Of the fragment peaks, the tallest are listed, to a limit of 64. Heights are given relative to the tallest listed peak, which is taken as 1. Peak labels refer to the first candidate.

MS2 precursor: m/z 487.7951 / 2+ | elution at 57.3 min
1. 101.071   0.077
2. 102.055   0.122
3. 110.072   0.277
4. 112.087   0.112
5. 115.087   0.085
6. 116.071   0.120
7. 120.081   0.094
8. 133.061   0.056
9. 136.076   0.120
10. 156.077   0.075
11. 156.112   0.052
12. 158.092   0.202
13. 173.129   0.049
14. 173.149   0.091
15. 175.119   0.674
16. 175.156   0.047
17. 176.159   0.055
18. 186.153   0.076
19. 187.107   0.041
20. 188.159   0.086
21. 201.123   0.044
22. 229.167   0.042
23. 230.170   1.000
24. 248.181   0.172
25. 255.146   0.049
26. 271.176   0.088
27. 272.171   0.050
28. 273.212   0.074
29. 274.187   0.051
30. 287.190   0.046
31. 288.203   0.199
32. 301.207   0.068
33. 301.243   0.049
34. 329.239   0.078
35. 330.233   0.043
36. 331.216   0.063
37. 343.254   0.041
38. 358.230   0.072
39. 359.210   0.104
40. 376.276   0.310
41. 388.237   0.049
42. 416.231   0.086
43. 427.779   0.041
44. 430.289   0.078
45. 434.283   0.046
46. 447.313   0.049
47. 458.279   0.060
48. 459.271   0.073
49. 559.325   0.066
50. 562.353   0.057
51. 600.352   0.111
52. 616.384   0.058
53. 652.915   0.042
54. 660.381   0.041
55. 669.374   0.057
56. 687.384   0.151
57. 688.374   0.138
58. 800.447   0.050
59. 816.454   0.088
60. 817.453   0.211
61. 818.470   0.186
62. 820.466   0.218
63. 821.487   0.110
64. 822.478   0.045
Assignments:
| m/z | ion |
|---|---|
| 102.06 | immonium E |
| 112.09 | immonium R-NH3 |
| 158.09 | y1-NH3+ |
| 175.12 | y1+ |
| 230.17 | intact tag |
| 271.18 | y2-NH3+ |
| 288.20 | y2+ |
| 331.22 | a1+ |
| 359.21 | b1+ |
| 616.38 | y6+ |
| 669.37 | b5-H2O+ |
| 687.38 | b5+ |
Hits:
1) (tmt)-ESGLALR: 70%
2) (tmt)-EVTGALR: 15%
3) something else: 15%

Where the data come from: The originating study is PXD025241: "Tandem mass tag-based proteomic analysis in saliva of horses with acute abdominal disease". The sample is from Equus caballus. Saliva collected by Salivette; acetone precipitation, DTT reduction, iodoacetamide alkylation, trypsin digestion, TMT 6-plex labelling with pooled internal standard; nano-LC (UltiMate 3000 RSLCnano) with Q Exactive Plus MS/MS. The sample was digested using trypsin. These spectra were measured on Q Exactive Plus.